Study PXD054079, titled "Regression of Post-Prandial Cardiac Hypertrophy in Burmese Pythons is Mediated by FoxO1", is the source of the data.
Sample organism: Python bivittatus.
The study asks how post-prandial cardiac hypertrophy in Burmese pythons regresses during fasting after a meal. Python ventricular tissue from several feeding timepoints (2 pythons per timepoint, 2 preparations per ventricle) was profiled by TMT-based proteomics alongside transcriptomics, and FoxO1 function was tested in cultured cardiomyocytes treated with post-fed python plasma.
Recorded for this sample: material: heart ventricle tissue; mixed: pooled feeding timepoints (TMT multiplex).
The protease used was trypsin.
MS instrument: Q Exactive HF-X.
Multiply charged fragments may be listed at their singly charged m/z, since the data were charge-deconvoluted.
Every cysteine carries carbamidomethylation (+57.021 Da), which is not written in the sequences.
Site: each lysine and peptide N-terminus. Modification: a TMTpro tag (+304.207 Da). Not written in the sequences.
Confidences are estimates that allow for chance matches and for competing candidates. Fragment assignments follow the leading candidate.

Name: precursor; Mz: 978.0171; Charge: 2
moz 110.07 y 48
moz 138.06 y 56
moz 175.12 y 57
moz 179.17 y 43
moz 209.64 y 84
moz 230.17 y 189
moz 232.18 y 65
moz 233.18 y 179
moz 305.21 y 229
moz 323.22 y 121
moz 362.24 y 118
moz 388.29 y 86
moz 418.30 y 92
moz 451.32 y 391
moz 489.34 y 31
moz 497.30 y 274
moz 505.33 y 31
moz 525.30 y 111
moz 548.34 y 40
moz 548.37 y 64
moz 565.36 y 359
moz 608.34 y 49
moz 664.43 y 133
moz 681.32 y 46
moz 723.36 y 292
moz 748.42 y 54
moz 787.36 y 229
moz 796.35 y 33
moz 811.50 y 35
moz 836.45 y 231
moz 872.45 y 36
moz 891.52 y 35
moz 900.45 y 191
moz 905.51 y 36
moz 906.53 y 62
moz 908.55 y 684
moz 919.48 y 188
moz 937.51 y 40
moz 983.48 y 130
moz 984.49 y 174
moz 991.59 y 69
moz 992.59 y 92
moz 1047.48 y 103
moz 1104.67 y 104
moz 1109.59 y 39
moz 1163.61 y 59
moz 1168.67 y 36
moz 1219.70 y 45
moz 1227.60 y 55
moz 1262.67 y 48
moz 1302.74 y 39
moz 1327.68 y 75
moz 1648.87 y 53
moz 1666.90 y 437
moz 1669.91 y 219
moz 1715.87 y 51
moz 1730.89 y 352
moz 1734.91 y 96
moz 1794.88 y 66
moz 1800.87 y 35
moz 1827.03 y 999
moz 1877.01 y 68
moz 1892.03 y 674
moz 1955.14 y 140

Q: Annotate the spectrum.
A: 451.32 is y1 +K, 565.36 is y2 +N, 664.43 is y3 +V, 811.50 is y4 +F, 908.55 is y5 +P, 1168.67 is y7 +LM[Oxidation], 362.24 is b1 +G, 525.30 is b2 +Y, 787.36 is b4 +M[Oxidation]D, 900.45 is b5 +L, 1047.48 is b6 +M[Oxidation], 548.34 is y2-NH3, 891.52 is y5-NH3, 991.59 is y6-CH4SO, 1104.67 is y7-CH4SO, 1219.70 is y8-CH4SO, 608.34 is b3-CH4SO, 723.36 is b4-CH4SO, 836.45 is b5-CH4SO, 983.48 is b6-CH4SO, 1227.60 is b8-CH4SO, 497.30 is a2, 872.45 is a5, 305.21 is whole tag

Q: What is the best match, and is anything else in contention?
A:
1) GYM[Oxidation]DLM[Oxidation]PFVNK [0.99]

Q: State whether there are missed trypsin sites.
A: No, none.

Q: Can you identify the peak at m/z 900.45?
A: m/z 900.45 is assigned as b5, that is, the first 5 residues (GYMDL), charge 1+.

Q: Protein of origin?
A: Thioredoxin-like protein 1 (TXNL1, A0A9F2N5L5), residues 122 to 132.

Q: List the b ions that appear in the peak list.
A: b1, b2, b4, b5 and b6.